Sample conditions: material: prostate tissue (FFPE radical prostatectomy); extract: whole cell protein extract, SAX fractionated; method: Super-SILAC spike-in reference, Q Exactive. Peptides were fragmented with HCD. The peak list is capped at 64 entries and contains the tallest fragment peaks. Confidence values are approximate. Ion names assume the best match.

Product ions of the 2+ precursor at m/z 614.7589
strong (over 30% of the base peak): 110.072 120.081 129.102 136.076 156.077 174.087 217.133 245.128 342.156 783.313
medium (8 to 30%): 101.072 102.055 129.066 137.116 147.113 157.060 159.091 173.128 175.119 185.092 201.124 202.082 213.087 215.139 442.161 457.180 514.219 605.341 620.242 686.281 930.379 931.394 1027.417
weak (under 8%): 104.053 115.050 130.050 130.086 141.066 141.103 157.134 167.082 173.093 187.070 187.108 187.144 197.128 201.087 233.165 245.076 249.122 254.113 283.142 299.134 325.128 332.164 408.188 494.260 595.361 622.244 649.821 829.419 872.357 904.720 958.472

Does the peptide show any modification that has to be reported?
No modifications to list.

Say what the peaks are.
156.077  y1+ +H
342.156  y2+ +W
457.180  y3+ +D
620.242  y4+ +Y
783.313  y5+ +Y
930.379  y6+ +F
514.219  y7++ +P
202.082  b2+ +NS
299.134  b3+ +P
174.087  a2+
167.082  int SP-H2O
185.092  int SP
217.133  int PF-CO
245.128  int PF
408.188  int PFY
442.161  int YYD
686.281  int PFYYD
872.357  int PFYYDW
110.072  immonium H
120.081  immonium F
136.076  immonium Y
159.091  immonium W

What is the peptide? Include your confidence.
NSPFYYDWH
Posterior probability: 0.99

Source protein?
FXYD domain-containing ion transport regulator 3 (FXYD3, Q14802), residues 27 to 35.

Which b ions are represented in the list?
b2 and b3.